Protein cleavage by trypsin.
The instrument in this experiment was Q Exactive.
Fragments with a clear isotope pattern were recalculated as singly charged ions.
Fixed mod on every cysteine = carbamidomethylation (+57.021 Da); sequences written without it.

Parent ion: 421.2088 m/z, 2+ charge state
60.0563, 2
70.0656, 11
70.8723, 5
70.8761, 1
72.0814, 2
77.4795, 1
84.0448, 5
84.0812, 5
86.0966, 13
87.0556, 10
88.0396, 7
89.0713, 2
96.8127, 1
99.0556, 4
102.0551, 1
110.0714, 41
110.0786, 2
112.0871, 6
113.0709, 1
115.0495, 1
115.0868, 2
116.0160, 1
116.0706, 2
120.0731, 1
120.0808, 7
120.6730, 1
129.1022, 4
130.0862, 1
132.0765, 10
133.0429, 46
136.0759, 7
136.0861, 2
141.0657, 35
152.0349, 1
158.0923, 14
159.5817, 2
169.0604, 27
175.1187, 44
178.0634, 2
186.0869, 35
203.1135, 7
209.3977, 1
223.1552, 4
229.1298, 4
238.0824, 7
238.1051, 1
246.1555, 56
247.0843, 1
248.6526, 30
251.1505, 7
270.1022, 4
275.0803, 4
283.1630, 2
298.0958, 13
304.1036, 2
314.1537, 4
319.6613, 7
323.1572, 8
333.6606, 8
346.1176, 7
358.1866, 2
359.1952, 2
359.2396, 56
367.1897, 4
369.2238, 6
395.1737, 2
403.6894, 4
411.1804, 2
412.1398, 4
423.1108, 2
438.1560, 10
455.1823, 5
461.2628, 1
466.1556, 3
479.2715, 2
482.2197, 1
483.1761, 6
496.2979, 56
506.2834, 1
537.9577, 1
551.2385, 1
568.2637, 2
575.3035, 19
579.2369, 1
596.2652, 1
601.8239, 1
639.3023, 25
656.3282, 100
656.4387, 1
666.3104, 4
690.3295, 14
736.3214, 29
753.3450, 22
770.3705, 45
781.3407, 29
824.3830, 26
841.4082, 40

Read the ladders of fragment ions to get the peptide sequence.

The precursor ion (m/z 421.2088, charge 2+) has a neutral mass of 840.403 Da.

Reading the y ions from the C-terminus, with water plus a proton (19.018) as the start:
y1 175.1187: +156.1009 = R
y2 246.1555: +71.0368 = A
y3 359.2396: +113.0841 = L/I
y4 496.2979: +137.0583 = H
y5 656.3282: +160.0303 = C(+57.02)
y6 770.3705: +114.0423 = N
MH+ - last y ion: 71.04 = A

b ladder as read from the N-terminus, with a proton (1.007) as the base:
b2 186.0869: +185.0796 = a gap that may be A + N, or G + Q (this step gives no order)
b3 346.1176: +160.0307 = C(+57.02)
b4 483.1761: +137.0585 = H
b5 596.2652: +113.0891 = L/I
From the end of the b ladder to the whole peptide (MH+, less water): 227.13 = a gap that may be A + R, or L/I + N, or Q + V (this step gives no order)

Calculated mass 840.402 Da; matched peptide ANCHLAR. The steps do not tell L from I, so the letters chosen there are not shown by the ladders.

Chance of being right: 0.99
Peaks accounted for: y(5)+ at 656.3282 | y(2)+ at 246.1555 | y(3)+ at 359.2396 | y(4)+ at 496.2979 | C(cam) immonium at 133.0429 | y(6)+ at 770.3705 | y(1)+ at 175.1187 | H immonium at 110.0714 | p+ at 841.4082 | b(2)+ at 186.0869 | y(4)++ at 248.6526 | b(2)-NH3+ at 169.0604 | y(5)-NH3+ at 639.3023 | y(6)-NH3+ at 753.3450 | a(2)+ at 158.0923 | L/I immonium at 86.0966 | CH internal at 298.0958 | N immonium at 87.0556 | HL internal at 251.1505 | b(3)+ at 346.1176 | R-NH3 immonium at 112.0871 | b(4)+ at 483.1761 | a(4)+ at 455.1823 | CH-CO internal at 270.1022 | y(2)-NH3+ at 229.1298 | NC internal at 275.0803 | HL-CO internal at 223.1552 | NCH internal at 412.1398 | y(4)-NH3+ at 479.2715 | a(5)+ at 568.2637 | CHL internal at 411.1804 | b(5)+ at 596.2652 | CHLA internal at 482.2197 | b(5)-NH3+ at 579.2369 | NC-CO internal at 247.0843